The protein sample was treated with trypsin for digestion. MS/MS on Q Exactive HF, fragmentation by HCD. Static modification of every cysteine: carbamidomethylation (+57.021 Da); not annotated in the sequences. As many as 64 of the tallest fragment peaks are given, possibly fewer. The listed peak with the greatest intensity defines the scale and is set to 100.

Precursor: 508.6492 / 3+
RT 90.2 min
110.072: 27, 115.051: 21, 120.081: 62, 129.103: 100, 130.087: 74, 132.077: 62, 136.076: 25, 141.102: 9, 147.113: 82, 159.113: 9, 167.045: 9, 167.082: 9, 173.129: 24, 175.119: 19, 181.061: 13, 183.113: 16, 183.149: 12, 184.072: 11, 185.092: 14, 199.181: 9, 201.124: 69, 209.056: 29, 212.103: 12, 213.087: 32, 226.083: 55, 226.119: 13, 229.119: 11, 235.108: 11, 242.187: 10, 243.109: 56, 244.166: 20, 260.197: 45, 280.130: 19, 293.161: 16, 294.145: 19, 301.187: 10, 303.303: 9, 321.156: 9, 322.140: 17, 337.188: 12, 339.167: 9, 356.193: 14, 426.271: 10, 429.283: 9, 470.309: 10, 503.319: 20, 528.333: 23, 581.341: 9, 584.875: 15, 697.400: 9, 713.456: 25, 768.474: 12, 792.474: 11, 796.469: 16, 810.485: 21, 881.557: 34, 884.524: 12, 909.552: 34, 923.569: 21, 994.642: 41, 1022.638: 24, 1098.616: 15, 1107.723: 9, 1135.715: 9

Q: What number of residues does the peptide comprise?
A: It contains 14 residues.

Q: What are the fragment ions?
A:
  147.11 y1
  260.20 y2
  503.32 y5
  713.46 y7
  528.33 y10²⁺
  584.88 y11²⁺
  243.11 b2
  356.19 b3
  129.10 y1-H2O
  130.09 y1-NH3
  242.19 y2-H2O
  226.08 b2-NH3
  339.17 b3-NH3
  470.31 LISR internal

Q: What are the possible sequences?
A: NQLISRVPLGSVIK
Chance of being right: 99%

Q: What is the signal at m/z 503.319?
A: m/z: 503.319 | Ion: y5 | Description: the last 5 residues (GSVIK), charge 1+

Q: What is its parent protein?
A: Amine oxidase [flavin-containing] B (Maob, Q8BW75), residues 283 to 296.

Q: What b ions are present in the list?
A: b2 and b3.

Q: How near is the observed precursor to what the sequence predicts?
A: +4.1 ppm, based on a calculated m/z of 508.6471.